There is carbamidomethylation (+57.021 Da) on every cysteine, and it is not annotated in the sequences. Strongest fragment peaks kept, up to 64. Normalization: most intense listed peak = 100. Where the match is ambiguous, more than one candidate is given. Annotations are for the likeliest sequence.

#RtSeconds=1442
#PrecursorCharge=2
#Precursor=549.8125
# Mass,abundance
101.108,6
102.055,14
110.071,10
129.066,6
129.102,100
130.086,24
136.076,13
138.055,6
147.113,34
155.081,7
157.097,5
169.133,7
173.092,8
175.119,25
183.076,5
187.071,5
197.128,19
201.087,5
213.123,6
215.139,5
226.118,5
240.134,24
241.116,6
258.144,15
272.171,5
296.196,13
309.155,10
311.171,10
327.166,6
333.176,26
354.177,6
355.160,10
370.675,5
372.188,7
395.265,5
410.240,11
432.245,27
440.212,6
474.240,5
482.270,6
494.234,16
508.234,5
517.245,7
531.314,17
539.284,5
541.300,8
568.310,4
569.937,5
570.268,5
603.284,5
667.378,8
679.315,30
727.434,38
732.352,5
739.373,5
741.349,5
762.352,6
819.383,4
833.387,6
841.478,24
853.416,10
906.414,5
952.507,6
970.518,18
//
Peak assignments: 147.113 (y1+ +K), 333.176 (y3+ +GE), 432.245 (y4+ +V), 531.314 (y5+ +V), 727.434 (y7+ +PV), 841.478 (y8+ +N), 970.518 (y9+ +E), 258.144 (b2+ +KE), 372.188 (b3+ +N), 568.310 (b5+ +PV), 667.378 (b6+ +V), 952.507 (b9+ +VGE), 129.102 (y1-H2O+), 130.086 (y1-NH3+), 240.134 (b2-H2O+), 241.116 (b2-NH3+), 354.177 (b3-H2O+), 355.160 (b3-NH3+), 101.108 (a1+), 541.300 (prec-NH3++), 157.097 (int(VG)), 169.133 (int(PV-CO)), 187.071 (int(GE)), 197.128 (int(PV)), 296.196 (int(PVV)), 311.171 (int(NPV)), 395.265 (int(PVVV)), 410.240 (int(NPVV)), 440.212 (int(ENPV)), 102.055 (Imm-E)
Best candidate: KENPVVVGEK
Assignment confidence: confident
Error: +2.2 ppm | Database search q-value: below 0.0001 | Species: Homo sapiens | Neutral mass: 1097.610 Da | Stretches of unproven order: P4-V5, G8-E9

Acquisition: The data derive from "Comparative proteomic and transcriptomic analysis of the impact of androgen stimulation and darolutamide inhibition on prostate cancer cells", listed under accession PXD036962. Sample source (organism): Homo sapiens. Conditions of this sample: strain: VCaP; material: prostate cancer cell line. Digest: trypsin. Precursors were fragmented using HCD; instrument: Q Exactive Plus.